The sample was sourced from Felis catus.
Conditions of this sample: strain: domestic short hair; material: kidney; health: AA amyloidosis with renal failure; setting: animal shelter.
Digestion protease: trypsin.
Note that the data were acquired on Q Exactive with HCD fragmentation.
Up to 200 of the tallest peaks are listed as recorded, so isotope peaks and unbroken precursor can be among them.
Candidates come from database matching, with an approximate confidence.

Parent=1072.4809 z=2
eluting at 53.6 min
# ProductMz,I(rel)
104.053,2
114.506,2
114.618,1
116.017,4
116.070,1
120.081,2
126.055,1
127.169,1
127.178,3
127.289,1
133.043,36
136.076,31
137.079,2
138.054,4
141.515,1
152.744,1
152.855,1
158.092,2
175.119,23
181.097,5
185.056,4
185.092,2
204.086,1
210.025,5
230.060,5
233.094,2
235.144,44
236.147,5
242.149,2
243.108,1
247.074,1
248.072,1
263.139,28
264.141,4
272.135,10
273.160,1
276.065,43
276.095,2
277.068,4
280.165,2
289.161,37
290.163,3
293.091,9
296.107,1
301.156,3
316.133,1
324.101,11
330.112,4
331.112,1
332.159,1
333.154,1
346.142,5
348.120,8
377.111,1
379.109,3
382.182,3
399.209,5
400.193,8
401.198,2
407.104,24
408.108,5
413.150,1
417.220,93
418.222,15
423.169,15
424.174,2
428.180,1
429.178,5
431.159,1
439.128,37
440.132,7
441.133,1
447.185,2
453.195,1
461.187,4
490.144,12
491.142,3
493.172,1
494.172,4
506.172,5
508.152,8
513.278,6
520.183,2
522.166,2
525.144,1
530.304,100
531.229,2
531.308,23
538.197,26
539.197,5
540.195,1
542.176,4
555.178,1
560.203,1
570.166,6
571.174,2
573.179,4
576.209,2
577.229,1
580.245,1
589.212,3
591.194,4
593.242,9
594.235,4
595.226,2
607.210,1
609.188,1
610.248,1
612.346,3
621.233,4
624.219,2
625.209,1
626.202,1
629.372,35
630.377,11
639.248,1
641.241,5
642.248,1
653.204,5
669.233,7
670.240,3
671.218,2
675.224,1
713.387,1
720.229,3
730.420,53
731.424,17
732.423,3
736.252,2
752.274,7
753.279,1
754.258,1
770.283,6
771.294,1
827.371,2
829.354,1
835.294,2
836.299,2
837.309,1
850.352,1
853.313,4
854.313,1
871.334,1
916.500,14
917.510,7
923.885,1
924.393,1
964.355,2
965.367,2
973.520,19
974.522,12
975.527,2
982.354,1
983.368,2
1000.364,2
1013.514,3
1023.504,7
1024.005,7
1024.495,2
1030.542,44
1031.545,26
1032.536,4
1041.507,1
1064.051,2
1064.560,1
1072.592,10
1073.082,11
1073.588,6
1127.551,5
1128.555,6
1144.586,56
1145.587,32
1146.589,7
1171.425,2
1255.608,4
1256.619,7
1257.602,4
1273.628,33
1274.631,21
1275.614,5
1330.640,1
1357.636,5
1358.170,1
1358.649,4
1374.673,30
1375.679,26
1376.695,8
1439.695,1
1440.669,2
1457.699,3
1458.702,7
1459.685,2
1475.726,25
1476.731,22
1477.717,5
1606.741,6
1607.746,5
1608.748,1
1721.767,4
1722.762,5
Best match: VYC[Carbamidomethyl]DMTTENGGWTVIQNR [very strong, 99%]
Calculated mass: 2142.9463 Da | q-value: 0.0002 | Neutral mass: 2142.947 Da
Explained peaks: immonium M = 104.053, immonium C(cam) = 133.043, immonium Y = 136.076, immonium Y M+1 = 137.079, y1-NH3 = 158.092, y1 = 175.119, internal MT = 233.094, a2 = 235.144, a2 M+1 = 236.147, internal IQ = 242.149, internal QN = 243.108, internal DM = 247.074, internal C[Carbamidomethyl]D-CO = 248.072, b2 = 263.139, b2 M+1 = 264.141, y2-NH3 = 272.135, internal C[Carbamidomethyl]D = 276.065, internal C[Carbamidomethyl]D M+1 = 277.068, y2 = 289.161, y2 M+1 = 290.163, internal YC[Carbamidomethyl]-CO = 296.107, internal YC[Carbamidomethyl] = 324.101, internal DMT-H2O = 330.112, internal DMT-H2O M+1 = 331.112, internal DMT = 348.120, y3-H2O = 399.209, y3-NH3 = 400.193, y3-NH3 M+1 = 401.198, internal C[Carbamidomethyl]DM = 407.104, internal C[Carbamidomethyl]DM M+1 = 408.108, y3 = 417.220, y3 M+1 = 418.222, b3 = 423.169, b3 M+1 = 424.174, internal YC[Carbamidomethyl]D = 439.128, internal YC[Carbamidomethyl]D M+1 = 440.132, internal YC[Carbamidomethyl]D M+2 = 441.133, internal C[Carbamidomethyl]DMT = 508.152, y4-NH3 = 513.278, b4-H2O = 520.183, y4 = 530.304, y4 M+1 = 531.308, b4 = 538.197, b4 M+1 = 539.197, internal YC[Carbamidomethyl]DM = 570.166, internal YC[Carbamidomethyl]DM M+1 = 571.174, y5-NH3 = 612.346, y5 = 629.372, y5 M+1 = 630.377, a5 = 641.241, a5 M+1 = 642.248, b5 = 669.233, b5 M+1 = 670.240, y6-NH3 = 713.387, y6 = 730.420, y6 M+1 = 731.424, y6 M+2 = 732.423, b6-H2O = 752.274, b6-H2O M+1 = 753.279, b6 = 770.283, b7 = 871.334, y7 = 916.500, y7 M+1 = 917.510, y8 = 973.520, y8 M+1 = 974.522, y8 M+2 = 975.527, y9-NH3 = 1013.514, y9 = 1030.542, y9 M+1 = 1031.545, y10-NH3 = 1127.551, y10-NH3 M+1 = 1128.555, y10 = 1144.586, y10 M+1 = 1145.587, y10 M+2 = 1146.589, y11-H2O = 1255.608, y11 = 1273.628, y11 M+1 = 1274.631, y12-NH3 = 1357.636, y12-NH3 M+1 = 1358.649, y12 = 1374.673, y12 M+1 = 1375.679, y13-H2O = 1457.699, y13-NH3 = 1458.702, y13 = 1475.726, y13 M+1 = 1476.731